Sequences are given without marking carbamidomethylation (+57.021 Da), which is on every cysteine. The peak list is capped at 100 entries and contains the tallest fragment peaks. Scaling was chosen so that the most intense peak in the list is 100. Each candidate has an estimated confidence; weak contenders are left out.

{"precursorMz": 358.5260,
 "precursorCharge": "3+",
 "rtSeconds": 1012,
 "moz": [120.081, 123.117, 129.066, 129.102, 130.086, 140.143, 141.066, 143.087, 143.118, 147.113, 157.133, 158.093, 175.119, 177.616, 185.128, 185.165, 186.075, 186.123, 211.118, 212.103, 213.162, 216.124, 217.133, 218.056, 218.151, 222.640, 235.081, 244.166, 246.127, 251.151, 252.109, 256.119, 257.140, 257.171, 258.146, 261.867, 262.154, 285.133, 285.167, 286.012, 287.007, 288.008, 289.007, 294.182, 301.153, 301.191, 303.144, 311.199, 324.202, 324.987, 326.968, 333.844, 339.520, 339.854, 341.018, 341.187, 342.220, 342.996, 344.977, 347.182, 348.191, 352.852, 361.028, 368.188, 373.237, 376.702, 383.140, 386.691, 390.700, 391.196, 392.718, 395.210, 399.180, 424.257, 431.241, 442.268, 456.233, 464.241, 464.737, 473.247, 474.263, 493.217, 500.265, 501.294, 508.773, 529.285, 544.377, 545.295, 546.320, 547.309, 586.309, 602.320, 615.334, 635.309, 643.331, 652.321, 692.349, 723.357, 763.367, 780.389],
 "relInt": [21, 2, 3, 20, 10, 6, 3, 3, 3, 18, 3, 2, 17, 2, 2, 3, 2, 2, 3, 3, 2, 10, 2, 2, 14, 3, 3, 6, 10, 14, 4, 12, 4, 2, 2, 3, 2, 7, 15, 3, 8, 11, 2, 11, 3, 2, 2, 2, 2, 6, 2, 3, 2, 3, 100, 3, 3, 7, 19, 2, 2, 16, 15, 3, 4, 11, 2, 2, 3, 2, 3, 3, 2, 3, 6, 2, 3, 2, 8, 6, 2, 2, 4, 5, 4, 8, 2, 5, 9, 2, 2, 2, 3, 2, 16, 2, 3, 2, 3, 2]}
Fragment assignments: {"147.113": "y1", "294.182": "y2", "431.241": "y3", "216.124": "y3²⁺", "692.349": "y5", "395.210": "y6²⁺", "508.773": "y8²⁺", "339.520": "y8³⁺", "129.066": "b2", "285.167": "b3", "143.087": "b3²⁺", "529.285": "b5", "643.331": "b6", "780.389": "b7", "390.700": "b7²⁺", "129.102": "y1-H2O", "130.086": "y1-NH3", "386.691": "y6-NH3²⁺", "500.265": "y8-NH3²⁺", "763.367": "b7-NH3", "257.171": "a3", "501.294": "a5", "615.334": "a6", "352.852": "precursor-NH3³⁺", "399.180": "int. FNH", "120.081": "immonium F"}
Best match: GARPFNHFK (prob. 0.99)
Modified residues: none
Formula: C50H72N16O11
Monoisotopic mass: 1072.5566 Da
Explained intensity: 32%
Backbone bonds with an ion: 8 of 8
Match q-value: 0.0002
Measured neutral mass: 1072.556 Da

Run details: Enzymatic digestion was performed using trypsin. Instrument = LTQ Orbitrap Elite; fragmentation = HCD.